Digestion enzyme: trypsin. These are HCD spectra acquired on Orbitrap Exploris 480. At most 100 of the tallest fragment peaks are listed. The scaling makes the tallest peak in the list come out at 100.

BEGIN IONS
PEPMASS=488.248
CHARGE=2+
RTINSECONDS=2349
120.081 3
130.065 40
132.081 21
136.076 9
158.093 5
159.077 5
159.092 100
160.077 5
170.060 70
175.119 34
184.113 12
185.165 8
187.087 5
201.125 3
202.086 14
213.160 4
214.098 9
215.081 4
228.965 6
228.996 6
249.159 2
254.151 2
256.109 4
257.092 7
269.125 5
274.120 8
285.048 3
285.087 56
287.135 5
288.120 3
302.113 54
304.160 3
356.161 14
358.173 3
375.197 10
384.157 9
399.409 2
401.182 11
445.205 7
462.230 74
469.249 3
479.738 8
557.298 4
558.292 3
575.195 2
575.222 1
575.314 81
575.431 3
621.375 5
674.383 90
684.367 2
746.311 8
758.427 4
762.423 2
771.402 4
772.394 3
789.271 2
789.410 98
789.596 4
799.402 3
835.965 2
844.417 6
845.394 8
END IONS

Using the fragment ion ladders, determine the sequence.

The neutral mass is 974.481 Da for the 2+ precursor at m/z 488.248.

Stepping through the y ions from the C-terminus, beginning from water plus a proton (19.018):
y1 175.119: +156.101 = R
y2 304.160: +129.041 = E
y3 375.197: +71.037 = A
y4 462.230: +87.033 = S
y5 575.314: +113.084 = L/I
y6 674.383: +99.069 = V
y7 789.410: +115.027 = D
From the last y ion to the intact peptide (MH+): 186.08 = W

Reading from the N-terminal end, the b series starts at a proton (1.007):
b2 302.113: +301.106 = a gap that could be D + W
b3 401.182: +99.069 = V

WDVISAER matches; calculated mass 974.482 Da. Caveat: nothing in these steps tells L from I.

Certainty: 0.99
Fragment annotation: y1 at 175.119, y2 at 304.160, y3 at 375.197, y4 at 462.230, y5 at 575.314, y6 at 674.383, y7 at 789.410, b2 at 302.113, b3 at 401.182, y1-NH3 at 158.093, y2-NH3 at 287.135, y3-NH3 at 358.173, y4-NH3 at 445.205, y5-H2O at 557.298, y5-NH3 at 558.292, y7-H2O at 771.402, a2 at 274.120, parent-NH3++ at 479.738, SA internal at 159.077, VI-CO internal at 185.165, IS internal at 201.125, VI internal at 213.160, SAE internal at 288.120, immonium W at 159.092